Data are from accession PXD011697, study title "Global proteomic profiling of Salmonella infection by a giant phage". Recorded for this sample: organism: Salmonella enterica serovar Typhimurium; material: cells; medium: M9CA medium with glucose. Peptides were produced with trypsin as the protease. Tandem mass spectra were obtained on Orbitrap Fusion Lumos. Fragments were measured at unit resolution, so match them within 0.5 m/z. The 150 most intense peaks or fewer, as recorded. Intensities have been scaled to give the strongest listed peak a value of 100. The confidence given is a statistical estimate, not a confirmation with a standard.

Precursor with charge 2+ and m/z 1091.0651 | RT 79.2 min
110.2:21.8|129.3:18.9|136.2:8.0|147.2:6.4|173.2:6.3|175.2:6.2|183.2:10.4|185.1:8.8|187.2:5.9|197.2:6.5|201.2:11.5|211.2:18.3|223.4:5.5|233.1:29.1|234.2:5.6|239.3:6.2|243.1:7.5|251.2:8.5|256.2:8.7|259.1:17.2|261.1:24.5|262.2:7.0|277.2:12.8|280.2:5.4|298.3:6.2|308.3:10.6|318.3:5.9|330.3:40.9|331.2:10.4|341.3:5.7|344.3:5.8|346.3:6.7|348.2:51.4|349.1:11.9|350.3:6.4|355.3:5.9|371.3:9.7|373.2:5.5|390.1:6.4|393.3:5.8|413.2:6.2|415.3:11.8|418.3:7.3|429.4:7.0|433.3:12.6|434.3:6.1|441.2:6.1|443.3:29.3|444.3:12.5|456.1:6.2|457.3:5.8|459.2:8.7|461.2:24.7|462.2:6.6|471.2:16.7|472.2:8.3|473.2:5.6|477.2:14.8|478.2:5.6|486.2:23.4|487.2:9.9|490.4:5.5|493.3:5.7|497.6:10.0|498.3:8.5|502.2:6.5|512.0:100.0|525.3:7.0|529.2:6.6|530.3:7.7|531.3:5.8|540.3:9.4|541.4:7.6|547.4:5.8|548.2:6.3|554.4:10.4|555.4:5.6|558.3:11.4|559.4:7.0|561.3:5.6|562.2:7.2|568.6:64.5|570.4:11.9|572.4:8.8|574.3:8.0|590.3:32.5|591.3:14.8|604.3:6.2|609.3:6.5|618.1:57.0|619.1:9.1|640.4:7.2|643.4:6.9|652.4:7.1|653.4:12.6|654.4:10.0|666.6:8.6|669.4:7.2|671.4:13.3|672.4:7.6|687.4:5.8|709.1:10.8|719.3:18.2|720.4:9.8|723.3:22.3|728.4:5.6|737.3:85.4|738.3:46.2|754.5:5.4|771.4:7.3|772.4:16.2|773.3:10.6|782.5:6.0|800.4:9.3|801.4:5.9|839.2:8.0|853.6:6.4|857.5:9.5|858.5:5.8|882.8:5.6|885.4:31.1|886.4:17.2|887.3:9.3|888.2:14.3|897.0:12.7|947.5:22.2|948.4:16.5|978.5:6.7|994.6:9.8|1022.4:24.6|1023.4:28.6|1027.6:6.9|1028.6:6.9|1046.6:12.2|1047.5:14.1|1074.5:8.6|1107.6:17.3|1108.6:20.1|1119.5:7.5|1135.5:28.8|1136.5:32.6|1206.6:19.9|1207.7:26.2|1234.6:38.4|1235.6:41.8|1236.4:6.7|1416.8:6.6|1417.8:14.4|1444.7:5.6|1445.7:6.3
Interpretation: VRDDANTLHIVPLPYSLEE, probability 99%
Molecular formula: C97H153N25O32
Theoretical neutral mass: 2180.1113 Da
Precursor error: +2.0 ppm
Matched intensity: 40%
Bonds covered: 13 of 18
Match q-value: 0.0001
Neutral mass: 2180.116 Da
Residues the ladder does not order: V1-R2, A5-N6, P12-L13, P14-Y15
Annotated peaks:
110.2 → H immonium
256.2 → b2
277.2 → y2
371.3 → b3
390.1 → y3
477.2 → y4
478.2 → y4 13C
486.2 → b4
487.2 → b4 13C
512.0 → b9 2+
529.2 → a5
540.3 → b5-NH3
568.6 → b10 2+
618.1 → b11 2+
671.4 → b6
672.4 → b6 13C
719.3 → y6-H2O
720.4 → y6-H2O 13C
737.3 → y6
738.3 → y6 13C
754.5 → b7-H2O
772.4 → b7
773.3 → b7 13C
857.5 → a8
885.4 → b8
886.4 → b8 13C
947.5 → y8
948.4 → y8 13C
1022.4 → b9
1028.6 → y9-H2O
1046.6 → y9
1107.6 → a10
1135.5 → b10
1206.6 → a11
1234.6 → b11
1416.8 → a13
1444.7 → b13
1445.7 → b13 13C